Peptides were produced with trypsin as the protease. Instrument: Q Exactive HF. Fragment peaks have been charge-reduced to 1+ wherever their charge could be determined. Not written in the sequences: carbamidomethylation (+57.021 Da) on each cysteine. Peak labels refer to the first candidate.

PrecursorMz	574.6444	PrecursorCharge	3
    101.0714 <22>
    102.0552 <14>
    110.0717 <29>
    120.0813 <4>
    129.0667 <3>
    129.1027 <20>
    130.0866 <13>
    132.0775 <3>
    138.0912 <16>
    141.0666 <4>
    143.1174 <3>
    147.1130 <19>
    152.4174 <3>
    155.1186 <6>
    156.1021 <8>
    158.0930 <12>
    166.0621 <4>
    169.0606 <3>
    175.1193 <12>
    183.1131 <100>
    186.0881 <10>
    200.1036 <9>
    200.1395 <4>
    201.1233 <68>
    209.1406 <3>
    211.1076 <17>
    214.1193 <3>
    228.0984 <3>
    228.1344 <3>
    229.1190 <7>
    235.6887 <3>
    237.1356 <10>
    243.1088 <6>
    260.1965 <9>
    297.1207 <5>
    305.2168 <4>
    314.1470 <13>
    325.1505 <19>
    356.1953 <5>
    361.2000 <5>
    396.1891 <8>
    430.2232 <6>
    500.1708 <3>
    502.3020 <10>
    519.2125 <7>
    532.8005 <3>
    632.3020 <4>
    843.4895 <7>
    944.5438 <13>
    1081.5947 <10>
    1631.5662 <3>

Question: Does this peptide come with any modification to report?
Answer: Nope.

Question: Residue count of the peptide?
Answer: 15 residues long.

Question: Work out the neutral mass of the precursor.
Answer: Subtract 1.00728 from the m/z and multiply the result by 3: 1720.911 Da.

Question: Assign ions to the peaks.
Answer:
147.1130	y1 +K
260.1965	y2 +L
502.3020	y4 +NQ
843.4895	y7 +DLL
944.5438	y8 +T
1081.5947	y9 +H
229.1190	b2 +EV
129.1027	y1-H2O
130.0866	y1-NH3
211.1076	b2-H2O
325.1505	b3-H2O
396.1891	b4-H2O
102.0552	a1
201.1233	a2
158.0930	int NA-CO
186.0881	int NA
200.1036	int AQ
200.1395	int QV-CO
209.1406	int VH-CO
214.1193	int VN
228.1344	int QV
237.1356	int VH
243.1088	int NQ
314.1470	int NAQ
356.1953	int LNQ
101.0714	imm. Q
110.0717	imm. H

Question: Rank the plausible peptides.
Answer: EVNAQVHTDLLNQLK - 99%

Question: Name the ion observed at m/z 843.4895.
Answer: At m/z 843.4895 the ion is y7, which denotes the last 7 residues (DLLNQLK), charge 1+.

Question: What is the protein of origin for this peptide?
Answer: ATP synthase subunit b (atpF, Q0K5M3), residues 139 to 153.

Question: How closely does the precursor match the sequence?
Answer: The theoretical value, m/z 574.6442, yields a relative error of +0.3 ppm.